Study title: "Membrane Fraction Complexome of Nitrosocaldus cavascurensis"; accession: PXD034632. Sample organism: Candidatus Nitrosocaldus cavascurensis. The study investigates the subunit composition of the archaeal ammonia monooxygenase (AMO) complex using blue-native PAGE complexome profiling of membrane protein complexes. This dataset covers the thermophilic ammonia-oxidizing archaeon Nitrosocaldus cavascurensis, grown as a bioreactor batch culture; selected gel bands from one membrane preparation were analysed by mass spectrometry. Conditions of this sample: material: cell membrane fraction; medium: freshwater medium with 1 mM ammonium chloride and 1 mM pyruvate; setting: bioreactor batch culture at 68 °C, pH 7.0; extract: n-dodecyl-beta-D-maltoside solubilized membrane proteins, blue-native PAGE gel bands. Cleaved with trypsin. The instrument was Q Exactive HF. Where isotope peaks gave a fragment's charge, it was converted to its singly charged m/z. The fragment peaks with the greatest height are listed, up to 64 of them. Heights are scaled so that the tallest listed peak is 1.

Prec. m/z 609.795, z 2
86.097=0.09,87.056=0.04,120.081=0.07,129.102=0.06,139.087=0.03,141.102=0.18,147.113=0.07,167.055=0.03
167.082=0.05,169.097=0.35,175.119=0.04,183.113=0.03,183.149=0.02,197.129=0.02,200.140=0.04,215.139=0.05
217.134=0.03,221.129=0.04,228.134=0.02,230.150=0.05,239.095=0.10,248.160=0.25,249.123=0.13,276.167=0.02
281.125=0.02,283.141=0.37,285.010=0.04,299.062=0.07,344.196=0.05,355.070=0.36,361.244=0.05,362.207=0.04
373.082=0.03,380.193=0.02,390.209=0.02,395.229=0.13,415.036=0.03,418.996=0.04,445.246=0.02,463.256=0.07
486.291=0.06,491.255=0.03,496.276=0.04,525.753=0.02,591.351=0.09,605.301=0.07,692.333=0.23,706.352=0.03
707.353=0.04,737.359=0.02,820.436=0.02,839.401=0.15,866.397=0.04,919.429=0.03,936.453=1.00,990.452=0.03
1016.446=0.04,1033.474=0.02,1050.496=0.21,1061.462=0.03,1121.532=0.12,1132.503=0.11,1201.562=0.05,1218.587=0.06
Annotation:
87.056 → imm N
120.081 → imm F
141.102 → a2
169.097 → b2
175.119 → y1
276.167 → y2
283.141 → b3
380.193 → b4
390.209 → y3
491.255 → y4
525.753 → y9(2+)
605.301 → y5
692.333 → y6
839.401 → y7
919.429 → y8-NH3
936.453 → y8
1033.474 → y9-NH3
1050.496 → y9
1121.532 → y10
1218.587 → precursor
Peptide call: PANPFSNTNTR (very high)
Mods: none; Chemical formula: C51H79N17O18; Calculated mass: 1217.5789 Da; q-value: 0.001; Source protein: Putative Surface associated S-layer protein (NCAV_0187, A0A2K5AP30); Species: Candidatus Nitrosocaldus; Precursor neutral mass: 1217.575 Da; Cleavage: one end was not made by the enzyme